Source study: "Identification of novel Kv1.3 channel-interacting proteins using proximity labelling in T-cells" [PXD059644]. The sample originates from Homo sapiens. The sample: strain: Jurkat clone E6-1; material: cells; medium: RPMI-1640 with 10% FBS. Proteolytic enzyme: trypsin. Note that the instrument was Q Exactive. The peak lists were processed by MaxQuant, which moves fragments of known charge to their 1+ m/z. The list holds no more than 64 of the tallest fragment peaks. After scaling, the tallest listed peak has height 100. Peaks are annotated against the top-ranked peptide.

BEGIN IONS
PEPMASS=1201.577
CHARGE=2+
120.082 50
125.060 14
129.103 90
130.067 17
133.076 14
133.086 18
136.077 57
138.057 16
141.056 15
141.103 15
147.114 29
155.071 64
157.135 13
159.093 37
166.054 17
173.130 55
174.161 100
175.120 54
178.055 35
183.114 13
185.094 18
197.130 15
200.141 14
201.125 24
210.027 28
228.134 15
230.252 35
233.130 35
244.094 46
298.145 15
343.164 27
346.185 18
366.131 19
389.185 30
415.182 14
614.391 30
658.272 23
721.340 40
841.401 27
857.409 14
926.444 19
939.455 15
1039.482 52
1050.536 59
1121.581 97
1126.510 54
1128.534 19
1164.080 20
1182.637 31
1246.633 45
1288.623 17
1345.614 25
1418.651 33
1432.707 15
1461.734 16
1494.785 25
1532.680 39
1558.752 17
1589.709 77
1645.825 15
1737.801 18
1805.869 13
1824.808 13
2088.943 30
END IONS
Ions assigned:
129.103	y1-H2O
244.094	b2
1246.633	y12
1182.637	y12-CH4SO
147.114	y1
343.164	b3
1494.785	y15-CH4SO
201.125	y2-NH3
658.272	b6
1461.734	y14
1645.825	y16
200.141	y2-H2O
Proposed peptide: NEVEEGVSPSQPSM[+15.9949]DGILDAIAK (prob. 90%)
Formula: C100H164N26O40S
Explained intensity: 19%
Order taken from the database: N1-E2, E4-G6, S8-P9, S10-Q11, P12-A22